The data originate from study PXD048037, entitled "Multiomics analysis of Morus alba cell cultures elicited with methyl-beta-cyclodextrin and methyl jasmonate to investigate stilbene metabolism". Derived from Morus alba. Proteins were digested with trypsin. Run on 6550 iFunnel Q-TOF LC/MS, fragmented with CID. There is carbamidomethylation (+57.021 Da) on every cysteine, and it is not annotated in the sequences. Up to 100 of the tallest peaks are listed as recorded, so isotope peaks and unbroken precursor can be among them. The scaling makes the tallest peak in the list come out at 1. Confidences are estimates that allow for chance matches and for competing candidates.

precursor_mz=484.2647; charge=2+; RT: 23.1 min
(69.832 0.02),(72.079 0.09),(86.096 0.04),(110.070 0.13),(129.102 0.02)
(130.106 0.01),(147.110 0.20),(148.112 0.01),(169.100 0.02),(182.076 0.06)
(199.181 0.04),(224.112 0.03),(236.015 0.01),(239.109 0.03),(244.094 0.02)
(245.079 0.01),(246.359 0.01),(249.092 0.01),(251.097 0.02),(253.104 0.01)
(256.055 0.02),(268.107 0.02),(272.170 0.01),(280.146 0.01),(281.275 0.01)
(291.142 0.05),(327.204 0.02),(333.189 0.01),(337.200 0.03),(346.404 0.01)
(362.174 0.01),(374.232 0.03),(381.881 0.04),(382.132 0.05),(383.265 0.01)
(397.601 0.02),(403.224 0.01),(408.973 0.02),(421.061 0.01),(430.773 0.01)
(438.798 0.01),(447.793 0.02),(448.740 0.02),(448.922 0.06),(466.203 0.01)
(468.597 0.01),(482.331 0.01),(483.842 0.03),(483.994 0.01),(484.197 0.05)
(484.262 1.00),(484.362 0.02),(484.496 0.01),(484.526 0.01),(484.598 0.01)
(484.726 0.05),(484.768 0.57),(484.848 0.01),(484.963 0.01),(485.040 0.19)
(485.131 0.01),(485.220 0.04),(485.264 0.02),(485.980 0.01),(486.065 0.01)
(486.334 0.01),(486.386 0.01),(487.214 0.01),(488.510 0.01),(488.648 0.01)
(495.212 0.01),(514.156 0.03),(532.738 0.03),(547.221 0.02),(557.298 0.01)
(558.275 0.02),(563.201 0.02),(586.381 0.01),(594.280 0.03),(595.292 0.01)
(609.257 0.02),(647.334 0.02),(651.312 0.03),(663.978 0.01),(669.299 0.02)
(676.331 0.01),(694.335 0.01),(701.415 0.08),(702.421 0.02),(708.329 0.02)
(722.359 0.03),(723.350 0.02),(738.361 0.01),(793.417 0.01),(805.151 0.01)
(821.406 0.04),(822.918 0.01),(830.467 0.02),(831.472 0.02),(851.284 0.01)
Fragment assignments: 147.11 is y1 +K, 374.23 is y4 +GAV, 586.38 is y6 +IV, 701.42 is y7 +D, 830.47 is y8 +E, 382.13 is b3 +HED, 495.21 is b4 +I, 594.28 is b5 +V, 651.31 is b6 +G, 722.36 is b7 +A, 821.41 is b8 +V, 129.10 is y1-H2O, 249.09 is b2-H2O, 239.11 is b4-H2O^2+, 484.26 is prec^2+, 72.08 is V immonium, 86.10 is L/I immonium, 110.07 is H immonium, 148.11 is y1 iso1, 702.42 is y7 iso1, 831.47 is y8 iso1
Plausible peptides: {"HEDIVGAVK": "confident, 99%"}
Modifications: none; Formula: C42H70N12O14; Precursor error: +1.4 ppm; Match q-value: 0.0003; Measured neutral mass: 966.515 Da